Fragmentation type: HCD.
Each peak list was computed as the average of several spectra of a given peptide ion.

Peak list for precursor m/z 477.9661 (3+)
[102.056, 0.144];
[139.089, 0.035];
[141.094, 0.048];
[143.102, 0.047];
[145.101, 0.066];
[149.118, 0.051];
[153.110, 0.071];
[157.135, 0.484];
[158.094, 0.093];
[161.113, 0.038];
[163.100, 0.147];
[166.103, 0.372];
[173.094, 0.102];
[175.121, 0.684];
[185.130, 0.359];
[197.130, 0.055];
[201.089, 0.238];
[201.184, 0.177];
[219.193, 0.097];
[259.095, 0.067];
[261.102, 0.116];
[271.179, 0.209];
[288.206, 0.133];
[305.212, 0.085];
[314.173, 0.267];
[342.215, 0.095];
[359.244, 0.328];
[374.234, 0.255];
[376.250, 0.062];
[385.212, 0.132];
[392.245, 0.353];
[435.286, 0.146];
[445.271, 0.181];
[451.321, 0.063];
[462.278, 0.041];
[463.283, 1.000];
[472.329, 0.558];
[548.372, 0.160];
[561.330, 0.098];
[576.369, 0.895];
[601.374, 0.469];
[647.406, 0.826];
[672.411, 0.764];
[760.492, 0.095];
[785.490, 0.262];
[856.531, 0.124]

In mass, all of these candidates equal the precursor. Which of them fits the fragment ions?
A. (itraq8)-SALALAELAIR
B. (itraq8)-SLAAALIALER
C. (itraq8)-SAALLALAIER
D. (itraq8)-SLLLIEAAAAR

Option: A; peptide: (itraq8)-SALALAELAIR. A count of matched b and y ions gives 13 for A, 7 for B, 8 for C and 2 for D.

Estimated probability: 0.99
Interpreted peaks:
imm. E: 102.056
internal AL-CO: 157.135
y1-NH3: 158.094
internal AE-CO: 173.094
y1: 175.121
internal AL: 185.130
internal AE: 201.089
y2-NH3: 271.179
y2: 288.206
cleaved tag: 305.212
internal LAE: 314.173
y3-NH3: 342.215
y3: 359.244
internal ALAE: 385.212
b1: 392.245
a2: 435.286
b2-H2O: 445.271
b2: 463.283
y4: 472.329
a3: 548.372
b3: 576.369
y5: 601.374
b4: 647.406
y6: 672.411
b5: 760.492
y7: 785.490
y8: 856.531